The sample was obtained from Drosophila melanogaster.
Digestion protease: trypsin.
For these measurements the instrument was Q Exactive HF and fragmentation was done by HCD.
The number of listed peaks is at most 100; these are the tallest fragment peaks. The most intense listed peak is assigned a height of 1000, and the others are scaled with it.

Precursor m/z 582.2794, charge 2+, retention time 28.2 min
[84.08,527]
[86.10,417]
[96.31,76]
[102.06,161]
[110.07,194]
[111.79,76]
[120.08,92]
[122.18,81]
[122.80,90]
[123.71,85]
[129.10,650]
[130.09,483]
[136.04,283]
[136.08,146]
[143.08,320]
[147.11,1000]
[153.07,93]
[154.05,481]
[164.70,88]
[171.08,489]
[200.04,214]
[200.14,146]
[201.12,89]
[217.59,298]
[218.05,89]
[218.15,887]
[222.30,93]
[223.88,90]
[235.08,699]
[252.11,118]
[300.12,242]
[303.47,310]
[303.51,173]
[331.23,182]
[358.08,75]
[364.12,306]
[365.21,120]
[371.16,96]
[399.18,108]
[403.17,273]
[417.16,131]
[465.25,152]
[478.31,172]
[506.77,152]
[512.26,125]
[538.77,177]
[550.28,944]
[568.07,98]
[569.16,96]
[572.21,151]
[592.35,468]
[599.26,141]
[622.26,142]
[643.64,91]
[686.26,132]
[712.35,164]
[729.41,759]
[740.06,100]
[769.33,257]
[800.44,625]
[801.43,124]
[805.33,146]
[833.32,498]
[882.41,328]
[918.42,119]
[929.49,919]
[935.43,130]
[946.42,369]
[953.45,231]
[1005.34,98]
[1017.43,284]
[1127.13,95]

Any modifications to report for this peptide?
Yes. What should be reported: oxidation on M2.

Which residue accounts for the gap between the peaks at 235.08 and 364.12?
The spacing comes out at 129.04. That corresponds to glutamate (E), residue mass 129.04.

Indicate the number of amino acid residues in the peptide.
Residues: 10.

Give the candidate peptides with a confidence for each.
SM[Oxidation]EAHNFLAK - 0.99

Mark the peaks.
mz,ion
147.11,y1
550.28,parent-CH4SO++
929.49,y8
218.15,y2
729.41,y6
235.08,b2
129.10,y1-H2O
800.44,y7
84.08,Imm-K-NH3
833.32,b7
171.08,b2-CH4SO
130.09,y1-NH3
592.35,y5
86.10,Imm-L/I
946.42,b8
882.41,b8-CH4SO
364.12,b3
1017.43,b9
769.33,b7-CH4SO
300.12,b3-CH4SO
953.45,b9-CH4SO
110.07,Imm-H
331.23,y3
538.77,y9++
478.31,y4
102.06,Imm-E
465.25,y8++
506.77,y9-CH4SO++
572.21,b5
805.33,a7
200.14,y2-H2O
622.26,b6-CH4SO
686.26,b6
417.16,b7++
512.26,int HNFL
365.21,y6++
252.11,int HN
399.18,int HNF
120.08,Imm-F
201.12,y2-NH3